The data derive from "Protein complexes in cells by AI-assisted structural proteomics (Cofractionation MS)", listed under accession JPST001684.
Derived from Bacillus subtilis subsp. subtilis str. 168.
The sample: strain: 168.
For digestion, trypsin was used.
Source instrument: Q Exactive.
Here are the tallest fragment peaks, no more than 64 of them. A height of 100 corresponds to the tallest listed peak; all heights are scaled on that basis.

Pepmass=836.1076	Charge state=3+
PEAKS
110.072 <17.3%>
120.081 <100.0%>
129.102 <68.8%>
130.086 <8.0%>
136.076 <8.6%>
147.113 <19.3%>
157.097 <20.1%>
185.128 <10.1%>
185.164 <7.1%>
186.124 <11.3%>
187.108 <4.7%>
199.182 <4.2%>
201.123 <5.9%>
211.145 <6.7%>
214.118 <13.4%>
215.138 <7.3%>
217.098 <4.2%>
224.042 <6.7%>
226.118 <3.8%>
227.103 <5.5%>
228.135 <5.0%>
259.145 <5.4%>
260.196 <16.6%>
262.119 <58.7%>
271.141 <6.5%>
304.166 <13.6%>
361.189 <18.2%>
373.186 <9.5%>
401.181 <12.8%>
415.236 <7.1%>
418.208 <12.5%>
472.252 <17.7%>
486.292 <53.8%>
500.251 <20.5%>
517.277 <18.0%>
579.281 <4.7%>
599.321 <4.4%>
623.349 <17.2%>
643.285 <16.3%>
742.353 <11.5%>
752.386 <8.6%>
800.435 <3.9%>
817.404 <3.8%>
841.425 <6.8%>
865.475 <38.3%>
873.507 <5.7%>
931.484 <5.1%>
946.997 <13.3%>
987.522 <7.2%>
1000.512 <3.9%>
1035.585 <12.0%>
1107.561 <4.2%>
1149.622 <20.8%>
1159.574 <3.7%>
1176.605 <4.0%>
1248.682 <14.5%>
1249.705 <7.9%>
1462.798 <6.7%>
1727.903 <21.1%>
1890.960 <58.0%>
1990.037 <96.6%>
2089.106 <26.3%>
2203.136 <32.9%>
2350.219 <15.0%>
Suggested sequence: GVFNVVYGAHDVVNGILEHPEIK [firm, 99%]
Formula: C115H176N30O33
Monoisotopic mass: 2505.3016 Da
Error: -0.3 ppm
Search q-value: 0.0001
Protein: Malonate-semialdehyde dehydrogenase (iolA, P42412)
Protein positions: 200-222
Order not fixed by the main ion series: G1-V2, G8-A9, D11-V12, G15-I16, P20-E21
Marked peaks: {"Imm-F": 120.081, "y18": 1990.037, "a2": 129.102, "internal FN": 262.119, "y17": 1890.960, "y4": 486.292, "y7": 865.475, "y20": 2203.136, "y19": 2089.106, "y16": 1727.903, "y10": 1149.622, "b5-NH3": 500.251, "b2": 157.097, "y1": 147.113, "internal VFN": 361.189, "b5": 517.277, "Imm-H": 110.072, "y5": 623.349, "y2": 260.196, "y21": 2350.219, "y11": 1248.682, "b3": 304.166, "internal NV": 214.118, "b4-NH3": 401.181, "b4": 418.208, "y9": 1035.585, "internal NV-CO": 186.124, "y6": 752.386, "Imm-Y": 136.076, "y1-NH3": 130.086, "y13": 1462.798, "internal VNG": 271.141, "internal PE": 227.103, "b6-NH3": 599.321, "y14++": 800.435}